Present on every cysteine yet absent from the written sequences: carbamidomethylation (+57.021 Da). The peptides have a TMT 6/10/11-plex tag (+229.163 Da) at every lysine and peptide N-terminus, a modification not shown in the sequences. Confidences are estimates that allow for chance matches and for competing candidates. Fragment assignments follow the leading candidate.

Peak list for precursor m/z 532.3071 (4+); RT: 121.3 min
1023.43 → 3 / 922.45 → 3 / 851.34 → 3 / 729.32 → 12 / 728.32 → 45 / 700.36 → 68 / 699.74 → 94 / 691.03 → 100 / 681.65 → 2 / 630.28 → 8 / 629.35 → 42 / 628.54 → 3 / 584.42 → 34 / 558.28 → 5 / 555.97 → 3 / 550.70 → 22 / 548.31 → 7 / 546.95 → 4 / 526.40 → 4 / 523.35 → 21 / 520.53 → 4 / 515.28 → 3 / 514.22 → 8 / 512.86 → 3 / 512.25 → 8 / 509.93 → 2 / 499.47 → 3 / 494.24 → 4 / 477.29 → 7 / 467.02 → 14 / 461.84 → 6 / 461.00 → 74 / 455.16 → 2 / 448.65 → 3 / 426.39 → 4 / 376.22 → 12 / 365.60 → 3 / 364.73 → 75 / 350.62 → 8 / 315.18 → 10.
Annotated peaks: {"y(1)": 376.22, "y(2)": 477.29, "y(3)": 548.31, "y(11) 2+": 699.74, "b(3)": 558.28, "b(4)": 629.35, "b(4) 2+": 315.18, "b(5)": 728.32, "b(5) 2+": 364.73, "b(8) 2+": 499.47, "b(9) 2+": 555.97, "y(11)-H2O 2+": 691.03, "b(9)-H2O 2+": 546.95, "b(4) M+1": 630.28, "b(5) M+1": 729.32}
Candidates:
1. EAQAVPATLPELEATK, probable
Mods: only the fixed ones
Elemental formula: C89[13C]8H162N20[15N]2O30
Monoisotopic mass: 2125.2036 Da
Error: -2.0 ppm
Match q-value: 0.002
Protein match: Plectin (PLEC, Q15149)
Protein positions: 1251-1266
Observed mass: 2125.199 Da
Order taken from the database: E1-Q3, P6-T8, P10-E13

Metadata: The sample is from Homo sapiens. Protease for the digest: trypsin. Acquisition: CID on Orbitrap Fusion. The fragment scans are low resolution (about ±0.5 m/z).